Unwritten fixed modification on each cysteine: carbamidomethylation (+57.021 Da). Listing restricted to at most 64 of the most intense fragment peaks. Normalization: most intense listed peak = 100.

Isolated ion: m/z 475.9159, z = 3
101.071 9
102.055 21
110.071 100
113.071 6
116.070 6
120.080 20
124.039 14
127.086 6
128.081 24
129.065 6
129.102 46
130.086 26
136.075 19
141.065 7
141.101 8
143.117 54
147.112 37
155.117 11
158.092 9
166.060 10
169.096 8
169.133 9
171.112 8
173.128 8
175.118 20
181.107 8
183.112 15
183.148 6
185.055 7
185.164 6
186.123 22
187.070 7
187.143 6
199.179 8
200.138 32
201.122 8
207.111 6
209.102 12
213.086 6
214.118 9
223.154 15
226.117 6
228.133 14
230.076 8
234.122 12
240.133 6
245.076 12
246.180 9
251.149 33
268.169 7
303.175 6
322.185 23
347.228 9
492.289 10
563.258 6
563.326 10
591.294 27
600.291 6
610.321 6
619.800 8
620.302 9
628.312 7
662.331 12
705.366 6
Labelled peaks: [(102.06, "imm E"), (110.07, "imm H"), (129.10, "y1-H2O"), (130.09, "y1-NH3"), (143.12, "a2"), (147.11, "y1"), (171.11, "b2"), (246.18, "y2"), (322.19, "int LHA"), (347.23, "y3"), (492.29, "b5"), (563.26, "y11-NH3(2+)"), (563.33, "b6"), (591.29, "y5"), (619.80, "y12-NH3(2+)"), (620.30, "y12-NH3(2+) 13C"), (628.31, "y12(2+)"), (662.33, "y6")]
Best match: GILHAASNADETVK (0.99)
PTMs: none | Elemental formula: C60H100N18O22 | Monoisotopic mass: 1424.7260 Da | Bonds covered: 8 of 13 | Residues whose order the peaks leave open: G1-I2, L3-A5, S7-N8, D10-E11

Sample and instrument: The biological material was derived from Brugia malayi. The protein sample was treated with trypsin for digestion. Instrument = Q Exactive.